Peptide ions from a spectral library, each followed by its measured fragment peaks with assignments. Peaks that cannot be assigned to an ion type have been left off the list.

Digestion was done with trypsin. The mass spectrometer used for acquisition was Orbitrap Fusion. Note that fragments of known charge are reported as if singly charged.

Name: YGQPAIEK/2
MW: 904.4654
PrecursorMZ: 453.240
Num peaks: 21
101.071 293 Imm-Q
129.102 219 y1-H2O
130.086 64 y1-NH3
136.076 999 Imm-Y
141.102 29 internal-PA-CO
147.112 113 y1
169.097 137 internal-PA
186.087 36 internal-GQ
193.097 55 a2
221.092 153 b2
258.142 102 y2-H2O
276.155 73 y2
282.182 78 internal-PAI
349.152 49 b3
354.176 16 internal-GQPA
389.238 72 y3
411.224 77 internal-PAIE
460.271 41 y4
557.329 431 y5
668.357 38 y6-NH3
742.411 150 y7
Reliability: 99%